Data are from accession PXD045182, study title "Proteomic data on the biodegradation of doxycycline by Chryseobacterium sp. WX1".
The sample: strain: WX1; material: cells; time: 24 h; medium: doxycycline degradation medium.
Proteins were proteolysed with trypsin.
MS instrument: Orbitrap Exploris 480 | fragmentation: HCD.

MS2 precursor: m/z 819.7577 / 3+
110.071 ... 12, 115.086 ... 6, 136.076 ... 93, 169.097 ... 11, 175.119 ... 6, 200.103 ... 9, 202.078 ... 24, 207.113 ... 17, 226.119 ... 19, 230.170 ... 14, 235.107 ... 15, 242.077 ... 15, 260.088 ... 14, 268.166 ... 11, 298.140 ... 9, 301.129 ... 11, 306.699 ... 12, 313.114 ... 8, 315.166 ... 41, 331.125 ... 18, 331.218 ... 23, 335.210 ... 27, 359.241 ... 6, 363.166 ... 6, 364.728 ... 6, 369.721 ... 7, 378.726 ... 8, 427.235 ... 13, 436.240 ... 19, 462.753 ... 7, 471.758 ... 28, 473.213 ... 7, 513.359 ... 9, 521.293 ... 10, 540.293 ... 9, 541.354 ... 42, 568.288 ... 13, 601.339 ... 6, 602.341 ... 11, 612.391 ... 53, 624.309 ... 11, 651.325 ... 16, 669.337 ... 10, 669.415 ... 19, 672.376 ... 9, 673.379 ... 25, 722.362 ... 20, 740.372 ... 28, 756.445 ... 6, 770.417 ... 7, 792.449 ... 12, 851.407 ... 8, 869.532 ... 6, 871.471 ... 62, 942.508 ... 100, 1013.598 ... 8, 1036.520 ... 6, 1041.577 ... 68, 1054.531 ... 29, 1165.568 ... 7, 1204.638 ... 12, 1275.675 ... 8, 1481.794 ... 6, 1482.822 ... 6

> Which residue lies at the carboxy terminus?
A = alanine.

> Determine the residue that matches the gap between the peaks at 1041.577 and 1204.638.
Peak-to-peak difference 163.061; matches tyrosine (Y), residue mass 163.063.

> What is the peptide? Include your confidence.
[+229.1629]-TPLAGSDAVYAQPAVYHTAPQA 99%

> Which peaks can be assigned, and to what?
imm. H (110.071) | imm. Y (136.076) | internal PA (169.097) | y2-H2O (200.103) | internal YA-CO (207.113) | internal QP (226.119) | intact tag (230.170) | internal YA (235.107) | internal GSD-H2O (242.077) | internal GSD (260.088) | internal PAV (268.166) | y3-NH3 (298.140) | internal YH (301.129) | y3 (315.166) | internal AGSD (331.125) | b1 (331.218) | internal YAQ (363.166) | internal YHTA (473.213) | a3 (513.359) | b3 (541.354) | internal PAVYH (568.288) | b4 (612.391) | y6 (624.309) | internal PAVYHT (669.337) | b5 (669.415) | b6 (756.445) | y16++ (851.407) | b7 (871.471) | b8 (942.508) | b9 (1041.577) | y10 (1054.531) | y11-NH3 (1165.568) | b10 (1204.638) | b11 (1275.675)

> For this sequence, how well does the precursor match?
Against the calculated m/z of 819.7586, the error is -1.1 ppm.

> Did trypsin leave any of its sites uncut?
Count: 0.

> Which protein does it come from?
Biotin carboxyl carrier protein of acetyl-CoA carboxylase (AOB46_19310, A0A0N0ZSQ7, Chryseobacterium indologenes), residues 34 to 55; it is shared, with other genes numbering 1.

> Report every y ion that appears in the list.
y3, y6, y10 and y16.